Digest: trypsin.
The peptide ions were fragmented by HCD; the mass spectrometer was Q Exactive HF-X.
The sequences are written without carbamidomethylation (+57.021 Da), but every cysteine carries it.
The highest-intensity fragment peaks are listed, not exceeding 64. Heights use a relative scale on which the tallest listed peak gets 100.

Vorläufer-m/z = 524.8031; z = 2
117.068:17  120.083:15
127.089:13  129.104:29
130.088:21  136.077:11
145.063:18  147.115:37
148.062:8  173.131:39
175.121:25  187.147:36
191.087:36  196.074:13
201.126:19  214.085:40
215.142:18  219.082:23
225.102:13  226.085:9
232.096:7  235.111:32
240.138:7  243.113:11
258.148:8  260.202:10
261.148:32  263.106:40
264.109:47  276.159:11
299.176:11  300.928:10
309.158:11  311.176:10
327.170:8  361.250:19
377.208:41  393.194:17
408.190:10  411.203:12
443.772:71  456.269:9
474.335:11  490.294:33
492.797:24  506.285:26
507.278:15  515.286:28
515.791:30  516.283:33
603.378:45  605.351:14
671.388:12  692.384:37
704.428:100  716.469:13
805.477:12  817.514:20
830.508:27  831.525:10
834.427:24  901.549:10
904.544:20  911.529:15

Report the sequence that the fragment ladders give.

The neutral mass of the precursor (m/z 524.8031, 2+) is 1047.592 Da.

Take water plus a proton (19.018) as the start and read the y series from the C-terminus:
y1 147.115: +128.097 = K
y2 276.159: +129.044 = E
y3 377.208: +101.049 = T
y4 490.294: +113.086 = L/I
y5 603.378: +113.084 = L/I
y6 704.428: +101.050 = T
y7 817.514: +113.086 = L/I
y8 904.544: +87.030 = S
Between the last y ion and the whole peptide (MH+): 144.05 = possibly G + S (order not shown)

b-ion ladder, read starting at the N-terminus, from a single proton (1.007):
b2 145.063: +144.056 = possibly G + S (order not shown)
b3 232.096: +87.033 = S

Partial sequence: [gap 144.056]SLTLLTEK. L is written for L/I.

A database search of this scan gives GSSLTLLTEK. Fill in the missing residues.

- GS: calculated 144.053, observed 144.056
Total: 1047.581 Da calculated, 1047.592 Da from the precursor.

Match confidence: 0.99
Assigned peaks: {"704.428": "y6", "443.772": "y8-H2O^2", "603.378": "y5", "377.208": "y3", "214.085": "b3-H2O", "147.115": "y1", "490.294": "y4", "129.104": "y1-H2O", "130.088": "y1-NH3", "817.514": "y7", "904.544": "y8", "145.063": "b2", "117.068": "a2", "276.159": "y2", "258.148": "y2-H2O", "327.170": "b4-H2O", "232.096": "b3"}